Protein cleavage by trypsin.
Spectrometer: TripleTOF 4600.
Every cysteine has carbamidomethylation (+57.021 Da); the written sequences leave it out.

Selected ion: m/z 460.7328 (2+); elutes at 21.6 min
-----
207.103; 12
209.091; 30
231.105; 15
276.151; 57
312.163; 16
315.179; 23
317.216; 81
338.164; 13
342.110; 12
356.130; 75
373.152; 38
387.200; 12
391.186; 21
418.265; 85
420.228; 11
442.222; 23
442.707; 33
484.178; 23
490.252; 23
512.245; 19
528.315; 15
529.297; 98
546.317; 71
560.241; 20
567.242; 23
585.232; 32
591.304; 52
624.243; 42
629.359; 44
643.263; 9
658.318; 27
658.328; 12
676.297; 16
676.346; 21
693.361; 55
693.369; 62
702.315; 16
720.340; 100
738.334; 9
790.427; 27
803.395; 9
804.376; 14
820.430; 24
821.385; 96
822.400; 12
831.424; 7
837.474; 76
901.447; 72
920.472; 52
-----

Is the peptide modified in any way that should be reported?
None to report.

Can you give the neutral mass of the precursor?
The value is 919.451 Da, the product of (m/z − 1.00728) and 2.

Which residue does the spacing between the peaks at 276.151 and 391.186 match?
gap=115.035; residue=aspartate (D); residue mass=115.027

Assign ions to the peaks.
276.151 = y2 +EK; 391.186 = y3 +D; 490.252 = y4 +V; 591.304 = y5 +T; 720.340 = y6 +E; 821.385 = y7 +T; 804.376 = y7-NH3

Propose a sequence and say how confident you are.
VTETVDEK (confidence 98%)

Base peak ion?
Identity of m/z 720.340: y6 - the last 6 residues (ETVDEK), charge 1+.

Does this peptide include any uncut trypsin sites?
It has none.

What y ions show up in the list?
y2, y3, y4, y5, y6 and y7.